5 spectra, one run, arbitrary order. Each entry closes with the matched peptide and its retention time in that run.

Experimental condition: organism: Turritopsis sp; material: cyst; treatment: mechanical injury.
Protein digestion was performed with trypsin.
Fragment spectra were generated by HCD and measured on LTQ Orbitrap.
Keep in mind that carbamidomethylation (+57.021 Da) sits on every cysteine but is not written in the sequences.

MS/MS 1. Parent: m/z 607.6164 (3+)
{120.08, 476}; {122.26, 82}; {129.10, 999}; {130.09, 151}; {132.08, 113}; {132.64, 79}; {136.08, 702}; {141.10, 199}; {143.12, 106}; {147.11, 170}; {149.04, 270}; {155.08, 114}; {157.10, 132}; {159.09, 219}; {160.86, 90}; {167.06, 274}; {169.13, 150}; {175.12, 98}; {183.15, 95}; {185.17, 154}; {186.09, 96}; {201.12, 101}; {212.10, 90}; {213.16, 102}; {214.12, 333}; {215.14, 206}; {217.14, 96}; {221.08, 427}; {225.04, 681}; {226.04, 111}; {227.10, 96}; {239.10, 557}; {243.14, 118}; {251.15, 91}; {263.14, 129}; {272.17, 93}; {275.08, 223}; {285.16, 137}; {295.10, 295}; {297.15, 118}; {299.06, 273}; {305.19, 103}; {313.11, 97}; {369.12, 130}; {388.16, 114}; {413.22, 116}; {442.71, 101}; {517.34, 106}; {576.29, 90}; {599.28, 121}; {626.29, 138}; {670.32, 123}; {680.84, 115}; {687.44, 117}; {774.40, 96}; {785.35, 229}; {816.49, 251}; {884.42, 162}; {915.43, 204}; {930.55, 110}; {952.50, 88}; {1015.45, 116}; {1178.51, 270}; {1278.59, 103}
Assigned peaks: 147.11: y(1)+, 413.22: y(3)+, 599.28: y(5)+, 670.32: y(6)+, 785.35: y(7)+, 884.42: y(8)+, 442.71: y(8)++, 1015.45: y(9)+, 1178.51: y(10)+, 157.10: b(2)+, 130.09: y(1)-NH3+, 626.29: b(6)-NH3+, 129.10: a(2)+, 136.08: imm Y
Peptide: GVNCIVYMVDAADHEK
How sure: 0.99
Alternatives: none
Probable co-eluting peptide: VNALEAVVLASK (2+, m/z 607.36): 214.12: b(2)+, 285.16: b(3)+, 305.19: y(3)+, 687.44: y(7)+, 816.49: y(8)+
RT: 46.3 min

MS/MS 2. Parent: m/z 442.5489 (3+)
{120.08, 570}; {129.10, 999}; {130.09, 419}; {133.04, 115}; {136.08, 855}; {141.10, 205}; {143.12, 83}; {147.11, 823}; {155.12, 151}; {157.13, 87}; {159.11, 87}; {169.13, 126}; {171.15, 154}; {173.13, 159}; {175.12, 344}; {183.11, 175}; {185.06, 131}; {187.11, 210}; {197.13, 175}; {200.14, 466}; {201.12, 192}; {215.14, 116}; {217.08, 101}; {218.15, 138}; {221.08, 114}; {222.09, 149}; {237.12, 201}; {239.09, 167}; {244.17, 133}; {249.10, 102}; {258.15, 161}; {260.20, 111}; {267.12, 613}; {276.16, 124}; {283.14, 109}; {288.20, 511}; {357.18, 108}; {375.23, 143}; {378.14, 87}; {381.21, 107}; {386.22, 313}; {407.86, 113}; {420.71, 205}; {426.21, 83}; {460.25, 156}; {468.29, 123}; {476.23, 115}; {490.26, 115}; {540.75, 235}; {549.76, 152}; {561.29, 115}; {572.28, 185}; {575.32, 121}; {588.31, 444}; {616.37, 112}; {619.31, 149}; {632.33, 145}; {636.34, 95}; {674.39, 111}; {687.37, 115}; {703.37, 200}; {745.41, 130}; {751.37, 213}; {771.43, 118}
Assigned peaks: 147.11: y(1)+, 276.16: y(2)+, 375.23: y(3)+, 490.26: y(4)+, 561.29: y(5)+, 632.33: y(6)+, 703.37: y(7)+, 420.71: y(8)++, 549.76: y(10)++, 129.10: y(1)-H2O+, 130.09: y(1)-NH3+, 258.15: y(2)-H2O+, 476.23: y(9)-H2O++, 540.75: y(10)-H2O++, 200.14: a(2)+
Peptide: NIEEHAAADVEK
How sure: 0.99
Alternatives: none
RT: 21.5 min

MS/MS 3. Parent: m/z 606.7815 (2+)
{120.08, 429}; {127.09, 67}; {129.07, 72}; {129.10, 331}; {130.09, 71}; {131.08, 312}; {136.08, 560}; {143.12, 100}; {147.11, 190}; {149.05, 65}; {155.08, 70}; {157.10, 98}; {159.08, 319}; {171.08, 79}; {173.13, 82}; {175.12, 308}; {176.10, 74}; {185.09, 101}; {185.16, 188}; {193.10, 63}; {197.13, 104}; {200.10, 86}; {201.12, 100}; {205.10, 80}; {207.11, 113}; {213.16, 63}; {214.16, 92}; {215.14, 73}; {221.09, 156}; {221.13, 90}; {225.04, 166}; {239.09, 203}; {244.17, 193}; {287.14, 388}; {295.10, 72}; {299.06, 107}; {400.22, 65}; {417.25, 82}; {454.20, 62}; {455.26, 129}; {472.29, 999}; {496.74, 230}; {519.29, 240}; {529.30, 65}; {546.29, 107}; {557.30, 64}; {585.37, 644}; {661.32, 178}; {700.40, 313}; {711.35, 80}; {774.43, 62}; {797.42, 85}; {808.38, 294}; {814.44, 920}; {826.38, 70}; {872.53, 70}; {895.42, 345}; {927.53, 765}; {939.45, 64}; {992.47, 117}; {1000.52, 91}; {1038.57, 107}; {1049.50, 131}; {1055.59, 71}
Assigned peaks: 175.12: y(1)+, 417.25: y(3)+, 546.29: y(4)+, 661.32: y(5)+, 808.38: y(6)+, 895.42: y(7)+, 992.47: y(8)+, 496.74: y(8)++, 1049.50: y(9)+, 287.14: y(2)-NH3+, 400.22: y(3)-NH3+, 193.10: a(2)+, 120.08: imm F, 136.08: imm Y
Peptide: YGPSFDEIER
How sure: 0.99
Alternatives: none
RT: 38.3 min

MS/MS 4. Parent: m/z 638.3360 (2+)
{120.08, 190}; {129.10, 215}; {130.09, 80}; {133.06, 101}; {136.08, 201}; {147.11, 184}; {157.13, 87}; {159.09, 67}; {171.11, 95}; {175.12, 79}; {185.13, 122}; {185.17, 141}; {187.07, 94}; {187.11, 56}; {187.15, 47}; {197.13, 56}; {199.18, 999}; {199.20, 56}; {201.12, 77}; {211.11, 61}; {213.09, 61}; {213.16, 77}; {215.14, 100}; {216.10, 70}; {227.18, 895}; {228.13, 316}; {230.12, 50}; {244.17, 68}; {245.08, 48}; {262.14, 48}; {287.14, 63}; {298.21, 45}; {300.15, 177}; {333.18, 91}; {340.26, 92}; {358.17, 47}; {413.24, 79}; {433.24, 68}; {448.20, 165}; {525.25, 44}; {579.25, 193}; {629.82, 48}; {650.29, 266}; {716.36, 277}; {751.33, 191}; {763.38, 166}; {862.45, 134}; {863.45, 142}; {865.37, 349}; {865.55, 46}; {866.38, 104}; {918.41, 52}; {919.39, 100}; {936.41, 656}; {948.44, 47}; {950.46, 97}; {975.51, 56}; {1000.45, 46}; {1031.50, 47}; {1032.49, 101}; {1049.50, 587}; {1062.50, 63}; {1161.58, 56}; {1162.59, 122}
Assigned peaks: 147.11: y(1)+, 262.14: y(2)+, 333.18: y(3)+, 448.20: y(4)+, 579.25: y(5)+, 650.29: y(6)+, 751.33: y(7)+, 865.37: y(8)+, 936.41: y(9)+, 1049.50: y(10)+, 525.25: y(10)++, 1162.59: y(11)+, 227.18: b(2)+, 340.26: b(3)+, 129.10: y(1)-H2O+, 130.09: y(1)-NH3+, 918.41: y(9)-H2O+, 919.39: y(9)-NH3+, 1032.49: y(10)-NH3+, 199.18: a(2)+, 629.82: precursor-NH3++, 157.13: int IA-CO, 185.13: int IA, 187.07: int DA, 216.10: int NT, 287.14: int ANT, 298.21: int LIA
Peptide: ILIANTAMDADK
How sure: 0.99
Alternatives: none
RT: 35.7 min

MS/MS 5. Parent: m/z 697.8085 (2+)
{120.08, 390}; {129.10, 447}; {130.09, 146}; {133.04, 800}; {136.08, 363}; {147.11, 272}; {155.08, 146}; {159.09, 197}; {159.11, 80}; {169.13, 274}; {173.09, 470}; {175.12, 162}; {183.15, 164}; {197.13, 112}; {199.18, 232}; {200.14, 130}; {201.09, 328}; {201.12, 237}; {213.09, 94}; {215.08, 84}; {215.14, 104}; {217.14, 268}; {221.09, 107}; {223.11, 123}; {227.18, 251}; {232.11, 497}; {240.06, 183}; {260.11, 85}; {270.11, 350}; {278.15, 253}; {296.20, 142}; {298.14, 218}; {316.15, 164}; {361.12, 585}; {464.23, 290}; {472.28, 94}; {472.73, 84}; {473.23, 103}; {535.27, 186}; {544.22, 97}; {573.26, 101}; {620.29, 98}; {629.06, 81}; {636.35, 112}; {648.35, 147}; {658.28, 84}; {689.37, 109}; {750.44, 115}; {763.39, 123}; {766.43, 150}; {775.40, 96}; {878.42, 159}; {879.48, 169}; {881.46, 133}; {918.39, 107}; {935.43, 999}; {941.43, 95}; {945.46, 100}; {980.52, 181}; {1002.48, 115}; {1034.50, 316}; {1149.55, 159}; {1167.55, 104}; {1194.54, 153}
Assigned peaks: 147.11: y(1)+, 278.15: y(2)+, 464.23: y(3)+, 535.27: y(4)+, 648.35: y(5)+, 763.39: y(6)+, 878.42: y(7)+, 935.43: y(8)+, 1034.50: y(9)+, 1194.54: y(10)+, 201.09: b(2)+, 361.12: b(3)+, 129.10: y(1)-H2O+, 130.09: y(1)-NH3+, 173.09: a(2)+, 133.04: imm C(cam), 159.09: imm W
Peptide: AECVGDDIAWMK
How sure: 0.99
Alternatives: none
RT: 44.0 min